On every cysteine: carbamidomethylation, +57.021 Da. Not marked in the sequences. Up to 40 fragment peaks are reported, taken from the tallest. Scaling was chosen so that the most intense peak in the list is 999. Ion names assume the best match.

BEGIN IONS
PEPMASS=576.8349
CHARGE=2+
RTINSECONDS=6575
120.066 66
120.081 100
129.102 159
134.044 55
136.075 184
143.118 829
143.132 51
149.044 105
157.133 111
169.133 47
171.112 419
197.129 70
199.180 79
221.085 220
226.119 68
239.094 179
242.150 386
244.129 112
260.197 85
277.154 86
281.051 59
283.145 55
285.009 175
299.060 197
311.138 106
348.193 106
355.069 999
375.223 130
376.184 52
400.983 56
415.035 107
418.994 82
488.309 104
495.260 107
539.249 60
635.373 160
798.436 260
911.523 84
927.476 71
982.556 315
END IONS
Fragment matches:
260.197,y2+
375.223,y3+
488.309,y4+
635.373,y5+
798.436,y6+
911.523,y7+
982.556,y8+
171.112,b2+
242.150,b3+
143.118,a2+
244.129,int(DK)
277.154,int(LY)
283.145,int(YF-CO)
311.138,int(YF)
348.193,int(ALY)
376.184,int(FID)
495.260,int(ALYF)
539.249,int(YFID)
120.081,imm(F)
136.075,imm(Y)
ID: AVALYFIDKL - 99%
Calculated mass: 1151.6590 Da
Precursor error: -3.3 ppm
Matched intensity: 56%
Peptide ends: one end was not made by the enzyme
Order not shown by the fragments: A1-V2, K9-L10

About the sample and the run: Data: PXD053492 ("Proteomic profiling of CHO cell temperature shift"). Sample species: Cricetulus griseus. Conditions of this sample: strain: CHO-K1 (monoclonal antibody producing); material: cells; medium: SFM-II; treatment: 37 °C (no shift). The proteins underwent trypsin digestion. The mass spectrometer used was Orbitrap Eclipse, with HCD as the fragmentation method.